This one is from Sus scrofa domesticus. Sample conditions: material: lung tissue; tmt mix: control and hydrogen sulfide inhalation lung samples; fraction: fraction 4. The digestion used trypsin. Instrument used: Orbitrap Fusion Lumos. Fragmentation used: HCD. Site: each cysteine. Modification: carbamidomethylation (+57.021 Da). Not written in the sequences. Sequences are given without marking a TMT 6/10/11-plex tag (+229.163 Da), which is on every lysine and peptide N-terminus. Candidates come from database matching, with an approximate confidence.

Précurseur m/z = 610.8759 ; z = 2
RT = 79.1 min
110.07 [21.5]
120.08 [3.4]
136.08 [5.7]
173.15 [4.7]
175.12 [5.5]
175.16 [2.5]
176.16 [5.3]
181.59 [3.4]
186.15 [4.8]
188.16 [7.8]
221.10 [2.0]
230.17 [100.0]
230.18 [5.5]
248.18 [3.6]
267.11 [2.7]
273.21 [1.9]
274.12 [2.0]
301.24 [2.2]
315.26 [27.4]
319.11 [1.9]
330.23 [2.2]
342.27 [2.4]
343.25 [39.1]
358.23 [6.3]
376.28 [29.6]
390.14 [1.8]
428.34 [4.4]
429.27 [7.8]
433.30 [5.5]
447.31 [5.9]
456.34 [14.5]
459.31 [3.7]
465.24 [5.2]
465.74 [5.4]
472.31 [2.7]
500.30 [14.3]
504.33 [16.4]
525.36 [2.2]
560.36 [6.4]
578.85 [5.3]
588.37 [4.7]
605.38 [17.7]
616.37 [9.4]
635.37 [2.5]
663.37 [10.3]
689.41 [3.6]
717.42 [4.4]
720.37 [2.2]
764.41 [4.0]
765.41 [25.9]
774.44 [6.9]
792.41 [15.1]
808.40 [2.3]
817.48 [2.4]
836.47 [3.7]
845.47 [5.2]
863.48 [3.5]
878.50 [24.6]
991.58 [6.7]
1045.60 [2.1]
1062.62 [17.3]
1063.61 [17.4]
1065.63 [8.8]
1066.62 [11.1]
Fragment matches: y1 376.28, y2 447.31, y3 504.33, y4 605.38, y5 765.41, y6 878.50, b1 343.25, b2 456.34, b3 616.37, b4 717.42, b5 774.44, b6 845.47, a1 315.26, a2 428.34, a3 588.37, a6 817.48, int. CTG 319.11, int. CTGA 390.14, whole tag 230.17
Proposed sequence: IICTGAK
Confidence: 0.99
Calculated monoisotopic mass: 1219.7364 Da; Error: +0.7 ppm; Share of listed intensity explained: 56%; Bonds covered: 6 of 6; Source protein: Gamma-glutamylcyclotransferase (GGCT, A0A8D0ZGK5); Residues: 142-148; Measured neutral mass: 1219.737 Da